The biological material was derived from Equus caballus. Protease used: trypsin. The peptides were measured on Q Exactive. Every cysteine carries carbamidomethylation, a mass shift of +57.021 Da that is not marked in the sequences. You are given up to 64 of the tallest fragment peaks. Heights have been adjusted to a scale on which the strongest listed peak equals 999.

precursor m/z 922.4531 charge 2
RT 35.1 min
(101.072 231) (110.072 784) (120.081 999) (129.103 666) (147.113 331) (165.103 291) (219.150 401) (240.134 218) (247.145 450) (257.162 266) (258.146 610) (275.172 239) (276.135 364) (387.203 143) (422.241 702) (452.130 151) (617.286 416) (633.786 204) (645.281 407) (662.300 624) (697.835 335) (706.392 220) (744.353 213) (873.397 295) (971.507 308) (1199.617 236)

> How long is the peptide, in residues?
It contains 15 residues.

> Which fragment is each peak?
101.072 = imm(Q); 110.072 = imm(H); 120.081 = imm(F); 129.103 = y1-H2O; 147.113 = y1; 219.150 = a2; 247.145 = b2; 257.162 = y2-H2O; 258.146 = y2-NH3; 275.172 = y2; 276.135 = FQ internal; 422.241 = y3; 617.286 = a5; 633.786 = b10^2+; 645.281 = b5; 662.300 = b11^2+; 706.392 = y6; 744.353 = b6; 873.397 = b7; 971.507 = y8; 1199.617 = y10

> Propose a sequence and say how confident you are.
VFTCHVEHQQGVFQK
Chance of being right: 99%

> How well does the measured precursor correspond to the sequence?
The calculated m/z equals 922.4490; accordingly, the error equals +4.4 ppm.

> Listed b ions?
b2, b5, b6, b7, b10 and b11.